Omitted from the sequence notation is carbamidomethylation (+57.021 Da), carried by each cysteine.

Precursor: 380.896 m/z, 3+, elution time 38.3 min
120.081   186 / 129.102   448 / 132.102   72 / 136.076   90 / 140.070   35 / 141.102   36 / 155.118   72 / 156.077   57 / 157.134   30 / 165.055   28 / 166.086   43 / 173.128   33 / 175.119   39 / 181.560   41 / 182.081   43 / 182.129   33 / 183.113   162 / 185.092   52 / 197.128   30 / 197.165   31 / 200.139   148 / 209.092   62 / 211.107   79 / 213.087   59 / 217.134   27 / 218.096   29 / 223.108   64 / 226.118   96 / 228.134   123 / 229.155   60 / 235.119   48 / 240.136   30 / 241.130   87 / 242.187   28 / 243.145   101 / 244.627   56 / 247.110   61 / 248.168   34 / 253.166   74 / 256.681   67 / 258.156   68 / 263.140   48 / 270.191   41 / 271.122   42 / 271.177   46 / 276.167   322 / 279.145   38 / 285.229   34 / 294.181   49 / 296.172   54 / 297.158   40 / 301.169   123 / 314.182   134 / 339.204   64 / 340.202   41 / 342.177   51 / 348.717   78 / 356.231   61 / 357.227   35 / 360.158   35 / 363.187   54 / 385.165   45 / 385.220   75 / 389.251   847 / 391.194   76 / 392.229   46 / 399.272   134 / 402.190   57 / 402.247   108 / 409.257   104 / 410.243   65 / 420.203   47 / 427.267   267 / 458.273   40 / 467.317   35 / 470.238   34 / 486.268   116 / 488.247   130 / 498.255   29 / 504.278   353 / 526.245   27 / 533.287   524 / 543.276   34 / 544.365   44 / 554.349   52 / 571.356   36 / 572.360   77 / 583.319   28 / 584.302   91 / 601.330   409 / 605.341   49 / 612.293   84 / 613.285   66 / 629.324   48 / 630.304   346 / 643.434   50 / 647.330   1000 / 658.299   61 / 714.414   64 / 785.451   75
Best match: LNKAIPDTRL
Posterior probability: 0.99
Modified residues: none
Molecular formula: C50H89N15O15
Bond coverage: 7 of 9
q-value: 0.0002
Protein's organism: Homo sapiens
Order not fixed by the main ion series: L1-N2, T8-R9
Interpreted peaks:
132.102 y1
389.251 y3
504.278 y4
601.330 y5
301.169 y5++
714.414 y6
785.451 y7
228.134 b2
356.231 b3
427.267 b4
270.191 y2-H2O
271.177 y2-NH3
486.268 y4-H2O
583.319 y5-H2O
584.302 y5-NH3
211.107 b2-NH3
339.204 b3-NH3
409.257 b4-H2O
410.243 b4-NH3
200.139 a2
399.272 a4
314.182 internal NKA
470.238 internal PDTR

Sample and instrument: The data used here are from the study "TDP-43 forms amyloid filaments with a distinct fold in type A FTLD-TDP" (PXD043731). The sample is from Homo sapiens. The protease here was chymotrypsin. Measured on Orbitrap Eclipse (HCD).